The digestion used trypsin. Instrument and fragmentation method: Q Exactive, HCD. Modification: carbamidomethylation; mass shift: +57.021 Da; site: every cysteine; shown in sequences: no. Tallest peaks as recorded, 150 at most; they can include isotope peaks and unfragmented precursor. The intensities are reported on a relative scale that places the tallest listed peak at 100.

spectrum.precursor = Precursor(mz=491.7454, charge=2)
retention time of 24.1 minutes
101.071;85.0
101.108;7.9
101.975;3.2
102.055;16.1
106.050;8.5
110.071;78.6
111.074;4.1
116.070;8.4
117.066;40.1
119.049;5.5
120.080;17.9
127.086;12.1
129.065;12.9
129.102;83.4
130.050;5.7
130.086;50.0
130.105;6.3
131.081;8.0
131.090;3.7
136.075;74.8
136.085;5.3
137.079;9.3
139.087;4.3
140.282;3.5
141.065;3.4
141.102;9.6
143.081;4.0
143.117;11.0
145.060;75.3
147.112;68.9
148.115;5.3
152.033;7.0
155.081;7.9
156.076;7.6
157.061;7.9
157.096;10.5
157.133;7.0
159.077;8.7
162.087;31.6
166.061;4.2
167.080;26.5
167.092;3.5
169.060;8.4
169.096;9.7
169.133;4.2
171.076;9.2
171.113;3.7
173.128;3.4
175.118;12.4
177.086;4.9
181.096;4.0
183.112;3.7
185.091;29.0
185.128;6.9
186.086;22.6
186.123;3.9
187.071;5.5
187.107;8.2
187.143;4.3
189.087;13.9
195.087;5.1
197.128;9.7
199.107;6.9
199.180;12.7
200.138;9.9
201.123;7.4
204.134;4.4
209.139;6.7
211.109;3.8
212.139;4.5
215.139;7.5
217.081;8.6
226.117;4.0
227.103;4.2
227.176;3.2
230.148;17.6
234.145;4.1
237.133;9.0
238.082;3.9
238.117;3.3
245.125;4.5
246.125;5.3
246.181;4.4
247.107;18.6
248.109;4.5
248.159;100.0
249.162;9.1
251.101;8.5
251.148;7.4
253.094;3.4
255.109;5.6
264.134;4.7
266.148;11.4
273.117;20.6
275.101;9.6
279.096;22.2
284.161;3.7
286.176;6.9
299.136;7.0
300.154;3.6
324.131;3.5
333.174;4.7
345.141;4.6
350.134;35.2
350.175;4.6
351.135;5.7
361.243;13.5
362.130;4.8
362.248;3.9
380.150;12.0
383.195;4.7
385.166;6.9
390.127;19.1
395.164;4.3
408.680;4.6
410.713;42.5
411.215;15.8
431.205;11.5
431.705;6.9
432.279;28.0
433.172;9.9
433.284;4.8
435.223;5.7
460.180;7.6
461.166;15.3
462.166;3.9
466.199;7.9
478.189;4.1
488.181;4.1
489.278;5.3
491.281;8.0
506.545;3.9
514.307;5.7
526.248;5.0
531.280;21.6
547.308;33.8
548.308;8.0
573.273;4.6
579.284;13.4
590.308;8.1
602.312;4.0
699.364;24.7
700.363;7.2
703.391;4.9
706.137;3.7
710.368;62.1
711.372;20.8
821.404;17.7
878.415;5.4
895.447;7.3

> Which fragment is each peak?
y1+: 147.112
y2+: 248.159
y3+: 361.243
y4+: 432.279
y5+: 547.308
y6+: 710.368
y8+: 895.447
b2+: 145.060
b3+: 273.117
y1-H2O+: 129.102
y1-NH3+: 130.086
y2-H2O+: 230.148
y7-NH3+: 821.404
y7-H2O++: 410.713
y8-NH3+: 878.415
b3-H2O+: 255.109
a2+: 117.066
a3+: 245.125
AIT internal: 286.176
DAI internal: 300.154
YDA internal: 350.134
QYDA internal: 478.189
imm Q: 101.071
imm K: 101.108
imm Y: 136.075
y1-H2O+ M+1: 130.105
y1-NH3+ M+1: 131.090
imm Y M+1: 137.079
y1+ M+1: 148.115
y2+ M+1: 249.162
YDA internal M+1: 351.135
y3+ M+1: 362.248
y7-H2O++ M+1: 411.215
y4+ M+1: 433.284
y5+ M+1: 548.308
y6+ M+1: 711.372

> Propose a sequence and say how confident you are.
SGQYDAITK
Match confidence: firm, 99%
Next best: none in contention

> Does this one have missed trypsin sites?
It has none.

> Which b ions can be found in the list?
b2 and b3.